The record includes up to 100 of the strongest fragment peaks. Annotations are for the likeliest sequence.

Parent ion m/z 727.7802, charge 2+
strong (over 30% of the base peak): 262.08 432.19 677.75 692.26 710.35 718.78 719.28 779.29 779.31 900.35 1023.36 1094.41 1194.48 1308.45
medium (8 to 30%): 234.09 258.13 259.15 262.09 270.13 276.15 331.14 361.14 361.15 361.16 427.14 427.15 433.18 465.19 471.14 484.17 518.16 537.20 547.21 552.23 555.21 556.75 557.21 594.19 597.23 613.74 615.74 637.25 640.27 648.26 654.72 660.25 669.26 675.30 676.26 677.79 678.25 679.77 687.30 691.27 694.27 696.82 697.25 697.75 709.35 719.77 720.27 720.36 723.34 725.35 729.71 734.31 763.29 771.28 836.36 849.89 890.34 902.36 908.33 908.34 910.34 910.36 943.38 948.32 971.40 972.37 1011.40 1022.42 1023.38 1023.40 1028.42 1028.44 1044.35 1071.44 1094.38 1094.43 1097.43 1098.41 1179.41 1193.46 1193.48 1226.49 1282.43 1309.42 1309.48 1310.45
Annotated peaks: 276.15 y2+ +EK; 427.15 y3+ +C[+47.9847]; 484.17 y4+ +G; 555.21 y5+ +A; 692.26 y6+ +H; 779.31 y7+ +S; 908.34 y8+ +E; 1023.36 y9+ +D; 1094.41 y10+ +A; 1193.48 y11+ +V; 262.08 b2+ +TC[+57.0215]; 361.16 b3+ +V; 432.19 b4+ +A; 547.21 b5+ +D; 676.26 b6+ +E; 763.29 b7+ +S; 900.35 b8+ +H; 971.40 b9+ +A; 1028.42 b10+ +G; 1179.41 b11+ +C[+47.9847]; 1308.45 b12+ +E; 654.72 b12++; 537.20 y5-H2O+; 890.34 y8-H2O+; 234.09 a2+; 648.26 a6+; 718.78 precursor-H2O++; 331.14 int C[+57.0215]VA; 719.28 precursor-H2O++ M+1
Candidates: {"TC[+57.0215]VADESHAGC[+47.9847]EK": "highly likely"}
Monoisotopic mass: 1453.5450 Da
Mass error: +0.6 ppm
Protein: Albumin (ALB, P02769)
Protein positions: 76-88
Order not fixed by the main ion series: T1-C2

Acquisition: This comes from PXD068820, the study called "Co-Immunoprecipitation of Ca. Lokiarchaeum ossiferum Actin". Sampled organism(s): Candidatus Lokiarchaeum ossiferum. The sample: material: formaldehyde-crosslinked cell lysate; treatment: IgG beads (control); extract: immunoprecipitation, on-bead digest. Proteolysis: trypsin. These spectra were measured on timsTOF HT.